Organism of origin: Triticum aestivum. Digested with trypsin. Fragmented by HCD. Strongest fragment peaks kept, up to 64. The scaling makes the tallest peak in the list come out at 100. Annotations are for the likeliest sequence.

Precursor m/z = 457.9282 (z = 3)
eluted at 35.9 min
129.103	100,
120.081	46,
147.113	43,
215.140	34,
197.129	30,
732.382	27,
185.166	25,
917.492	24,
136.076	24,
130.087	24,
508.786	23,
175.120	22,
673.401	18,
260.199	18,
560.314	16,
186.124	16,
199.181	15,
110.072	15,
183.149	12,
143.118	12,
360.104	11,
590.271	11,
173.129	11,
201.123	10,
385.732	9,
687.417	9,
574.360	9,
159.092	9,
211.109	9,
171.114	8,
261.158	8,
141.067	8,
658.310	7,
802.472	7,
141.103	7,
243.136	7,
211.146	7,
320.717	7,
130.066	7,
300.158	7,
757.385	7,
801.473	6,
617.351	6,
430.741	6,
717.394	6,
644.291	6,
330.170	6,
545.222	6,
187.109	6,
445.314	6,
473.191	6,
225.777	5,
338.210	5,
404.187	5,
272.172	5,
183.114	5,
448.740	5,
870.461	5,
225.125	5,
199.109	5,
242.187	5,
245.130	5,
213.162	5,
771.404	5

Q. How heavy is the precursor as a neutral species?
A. Neutral mass = 3 × (m/z − 1.00728) = 1370.763 Da.

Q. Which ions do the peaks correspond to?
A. y1 +K at 147.113 | y2 +L at 260.199 | y5 +DEI at 617.351 | y6 +D at 732.382 | y7²⁺ +K at 430.741 | y8 +G at 917.492 | y9²⁺ +V at 508.786 | b2 +EL at 243.136 | b8 at 870.461 | y1-H2O at 129.103 | y1-NH3 at 130.087 | y2-H2O at 242.187 | b2-H2O at 225.125 | b3-H2O at 338.210 | a2 at 215.140 | DDE internal at 360.104 | DDEI internal at 473.191

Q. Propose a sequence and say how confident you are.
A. {"ELIVGKDDEILK": 0.99}

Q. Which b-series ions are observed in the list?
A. b2 and b8.